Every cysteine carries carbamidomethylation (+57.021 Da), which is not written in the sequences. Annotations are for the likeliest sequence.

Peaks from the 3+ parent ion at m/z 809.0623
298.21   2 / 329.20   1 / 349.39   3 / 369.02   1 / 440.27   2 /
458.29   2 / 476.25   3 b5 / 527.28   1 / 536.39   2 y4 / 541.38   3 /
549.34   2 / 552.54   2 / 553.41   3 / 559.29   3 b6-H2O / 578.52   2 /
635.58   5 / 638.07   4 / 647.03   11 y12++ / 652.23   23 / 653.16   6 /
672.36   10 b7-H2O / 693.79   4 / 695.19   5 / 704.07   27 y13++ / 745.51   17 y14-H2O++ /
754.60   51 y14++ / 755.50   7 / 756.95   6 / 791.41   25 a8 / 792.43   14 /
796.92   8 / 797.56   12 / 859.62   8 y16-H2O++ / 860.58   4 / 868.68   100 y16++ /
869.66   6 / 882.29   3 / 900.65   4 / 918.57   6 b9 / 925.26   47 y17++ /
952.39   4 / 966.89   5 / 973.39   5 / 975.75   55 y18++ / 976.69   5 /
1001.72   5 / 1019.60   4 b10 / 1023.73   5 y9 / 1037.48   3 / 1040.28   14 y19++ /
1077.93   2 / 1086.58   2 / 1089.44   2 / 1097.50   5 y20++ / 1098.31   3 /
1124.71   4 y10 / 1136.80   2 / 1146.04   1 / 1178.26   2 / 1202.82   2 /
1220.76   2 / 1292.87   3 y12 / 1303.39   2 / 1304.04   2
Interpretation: GSSDETIEVTNPATGETLSHITR[Label:13C(6)15N(4)] (prob. 99%)
Mods: a heavy SILAC label on R23; Chemical formula: C93[13C]6H163N25[15N]4O41; Monoisotopic mass: 2424.1644 Da; Error: +0.3 ppm; Matched intensity: 69%; From protein: Putative aldehyde dehydrogenase AldA (aldA, Q99X54); Location: 24-46; Taxon: Staphylococcus aureus; Precursor neutral mass: 2424.165 Da

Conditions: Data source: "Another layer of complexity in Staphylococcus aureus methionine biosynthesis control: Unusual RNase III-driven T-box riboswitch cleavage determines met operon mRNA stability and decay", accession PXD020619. Sample species: Staphylococcus aureus subsp. aureus str. Newman. The sample: strain: Newman; material: cells; medium: chemically defined medium without methionine; treatment: methionine addition after methionine deprivation; dose: 10 mM methionine. Peptides were produced with trypsin as the protease. MS2 resolution: low (0.5 m/z tolerance).